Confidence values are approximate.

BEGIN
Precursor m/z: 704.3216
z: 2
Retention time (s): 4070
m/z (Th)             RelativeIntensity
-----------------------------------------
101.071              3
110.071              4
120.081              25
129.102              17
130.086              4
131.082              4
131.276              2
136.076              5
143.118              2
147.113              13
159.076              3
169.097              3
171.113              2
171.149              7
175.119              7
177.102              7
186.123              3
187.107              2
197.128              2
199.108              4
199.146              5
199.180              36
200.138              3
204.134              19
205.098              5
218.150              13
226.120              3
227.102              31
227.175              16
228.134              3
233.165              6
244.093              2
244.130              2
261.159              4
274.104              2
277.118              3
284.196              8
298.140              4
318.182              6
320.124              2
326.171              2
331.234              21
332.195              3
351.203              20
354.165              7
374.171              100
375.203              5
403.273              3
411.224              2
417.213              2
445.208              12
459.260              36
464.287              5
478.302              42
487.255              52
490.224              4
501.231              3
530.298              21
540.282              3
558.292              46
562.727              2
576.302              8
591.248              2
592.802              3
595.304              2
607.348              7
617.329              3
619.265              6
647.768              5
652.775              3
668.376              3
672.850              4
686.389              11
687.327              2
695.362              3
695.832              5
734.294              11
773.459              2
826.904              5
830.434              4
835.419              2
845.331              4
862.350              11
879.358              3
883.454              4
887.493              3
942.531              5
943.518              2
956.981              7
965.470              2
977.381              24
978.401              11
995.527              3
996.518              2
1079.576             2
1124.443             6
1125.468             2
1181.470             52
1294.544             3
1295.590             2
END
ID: LLGFDQDEDAER
Estimated probability: 99%
Mods: none
Molecular formula: C59H90N16O24
Mass error: -1.9 ppm
Backbone bonds with an ion: 10 of 11
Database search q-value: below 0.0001
Precursor neutral mass: 1406.629 Da
Fragment annotation:
imm. Q 101.071
imm. F 120.081
y(1)+ 175.119
a(2)+ 199.180
b(2)+ 227.175
b(3)+ 284.196
int LGF 318.182
int GFD 320.124
y(3)+ 375.203
y(4)+ 490.224
y(9)++ 562.727
y(5)+ 619.265
y(6)+ 734.294
y(7)-NH3+ 845.331
y(7)+ 862.350
y(8)+ 977.381
y(9)+ 1124.443
y(10)+ 1181.470
y(11)+ 1294.544

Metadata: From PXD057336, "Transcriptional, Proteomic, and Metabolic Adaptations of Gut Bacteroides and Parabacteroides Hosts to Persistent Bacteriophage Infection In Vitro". Digestion: trypsin. The measurements used Orbitrap Exploris 480 as the mass spectrometer and HCD for fragmentation.